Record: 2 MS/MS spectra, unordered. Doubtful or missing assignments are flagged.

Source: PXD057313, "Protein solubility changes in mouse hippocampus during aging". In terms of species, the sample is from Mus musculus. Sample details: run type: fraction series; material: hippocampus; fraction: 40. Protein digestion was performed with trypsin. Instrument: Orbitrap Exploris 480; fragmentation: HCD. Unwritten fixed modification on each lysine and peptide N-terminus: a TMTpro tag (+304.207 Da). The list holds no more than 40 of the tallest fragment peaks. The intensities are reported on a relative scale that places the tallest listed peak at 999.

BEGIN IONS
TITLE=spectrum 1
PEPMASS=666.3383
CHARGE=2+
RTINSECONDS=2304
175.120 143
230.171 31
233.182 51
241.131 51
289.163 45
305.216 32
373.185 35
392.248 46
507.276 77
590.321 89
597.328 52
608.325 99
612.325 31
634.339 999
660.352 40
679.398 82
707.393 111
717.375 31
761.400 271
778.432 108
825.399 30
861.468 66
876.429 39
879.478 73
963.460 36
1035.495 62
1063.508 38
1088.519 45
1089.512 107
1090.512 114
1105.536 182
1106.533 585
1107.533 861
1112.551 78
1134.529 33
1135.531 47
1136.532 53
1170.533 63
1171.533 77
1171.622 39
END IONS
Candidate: SDTVATMM[+15.9949]R
P(correct): 50%
Alternative assignments: SDTVATM[+15.9949]MR, probability 50%
Species: Mus musculus
Peaks accounted for (best match): 175.120 -> y1, 825.399 -> y7, 392.248 -> b1, 507.276 -> b2, 608.325 -> b3, 707.393 -> b4, 778.432 -> b5, 879.478 -> b6, 660.352 -> y6-CH4SO, 761.400 -> y7-CH4SO, 876.429 -> y8-CH4SO, 861.468 -> b6-H2O, 679.398 -> a4, 634.339 -> parent-CH4SO++, 305.216 -> intact tag

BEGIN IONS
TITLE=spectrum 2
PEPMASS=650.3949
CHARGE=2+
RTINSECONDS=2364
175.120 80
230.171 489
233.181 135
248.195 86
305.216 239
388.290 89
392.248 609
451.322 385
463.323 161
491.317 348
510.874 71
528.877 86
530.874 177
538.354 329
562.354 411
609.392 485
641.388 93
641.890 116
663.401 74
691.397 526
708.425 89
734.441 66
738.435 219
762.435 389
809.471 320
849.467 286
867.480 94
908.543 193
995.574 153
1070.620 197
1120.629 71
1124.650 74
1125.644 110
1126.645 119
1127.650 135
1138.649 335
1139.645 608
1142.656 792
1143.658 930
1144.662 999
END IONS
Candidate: SLGEASK
P(correct): 50%
Alternative assignments: SIGEASK, probability 45%
Peaks accounted for (best match): 451.322 -> y1, 538.354 -> y2, 609.392 -> y3, 738.435 -> y4, 908.543 -> y6, 392.248 -> b1, 562.354 -> b3, 691.397 -> b4, 762.435 -> b5, 849.467 -> b6, 663.401 -> a4, 734.441 -> a5, 641.388 -> parent-H2O++, 305.216 -> intact tag, 641.890 -> parent-H2O++ 13C